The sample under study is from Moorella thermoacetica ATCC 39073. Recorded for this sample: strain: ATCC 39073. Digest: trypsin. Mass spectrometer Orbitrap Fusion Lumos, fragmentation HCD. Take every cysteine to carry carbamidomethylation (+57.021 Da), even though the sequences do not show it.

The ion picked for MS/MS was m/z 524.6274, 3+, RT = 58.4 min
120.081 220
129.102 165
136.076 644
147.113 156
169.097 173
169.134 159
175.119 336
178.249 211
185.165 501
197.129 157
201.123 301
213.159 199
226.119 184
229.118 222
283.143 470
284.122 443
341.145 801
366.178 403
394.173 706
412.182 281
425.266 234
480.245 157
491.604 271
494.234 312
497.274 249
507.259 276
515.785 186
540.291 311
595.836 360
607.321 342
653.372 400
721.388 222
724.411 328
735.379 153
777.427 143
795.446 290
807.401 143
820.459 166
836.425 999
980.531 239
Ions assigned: 169.134 [a2], 175.119 [y1], 197.129 [b2], 283.143 [int(PAN)], 366.178 [int(IN[+0.9840]H)], 425.266 [y3], 491.604 [y14^3+], 540.291 [y4], 595.836 [y11^2+], 653.372 [y5], 724.411 [y6], 777.427 [b8], 795.446 [y7], 980.531 [y9]
Candidate sequences:
- VPANPLGQAAIN[+0.9840]HLR, 99%
Modifications: deamidation on N12 | Chemical formula: C69H114N22O20 | Calculated monoisotopic mass: 1570.8580 Da | Share of listed intensity explained: 33% | Bonds covered: 10 of 14 | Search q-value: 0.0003 | Measured neutral mass: 1570.860 Da